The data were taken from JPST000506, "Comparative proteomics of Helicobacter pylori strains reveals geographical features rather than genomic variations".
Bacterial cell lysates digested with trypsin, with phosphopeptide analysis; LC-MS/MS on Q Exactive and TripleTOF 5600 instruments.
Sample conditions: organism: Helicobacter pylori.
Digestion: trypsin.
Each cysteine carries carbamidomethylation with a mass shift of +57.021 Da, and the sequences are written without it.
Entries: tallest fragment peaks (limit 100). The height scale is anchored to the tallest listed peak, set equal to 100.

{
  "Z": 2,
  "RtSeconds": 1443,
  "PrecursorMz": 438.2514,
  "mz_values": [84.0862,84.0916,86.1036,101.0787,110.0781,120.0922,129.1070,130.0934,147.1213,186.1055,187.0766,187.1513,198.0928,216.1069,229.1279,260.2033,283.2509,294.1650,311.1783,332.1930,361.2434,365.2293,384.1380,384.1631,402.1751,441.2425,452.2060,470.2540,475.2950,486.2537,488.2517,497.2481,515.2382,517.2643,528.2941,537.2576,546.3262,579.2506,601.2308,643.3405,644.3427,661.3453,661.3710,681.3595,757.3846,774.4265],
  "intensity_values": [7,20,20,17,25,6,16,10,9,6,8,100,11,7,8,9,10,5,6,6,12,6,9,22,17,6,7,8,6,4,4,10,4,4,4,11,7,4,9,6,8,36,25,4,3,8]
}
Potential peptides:
* TLDANTLK 0.90
Mass error: +14.0 ppm
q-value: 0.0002
Precursor neutral mass: 874.488 Da
Residues the ladder does not order: T6-K8
Annotated peaks:
y3: 361.2434
y4: 475.2950
y5: 546.3262
y6: 661.3453
y7: 774.4265
b5: 515.2382
y6-H2O: 643.3405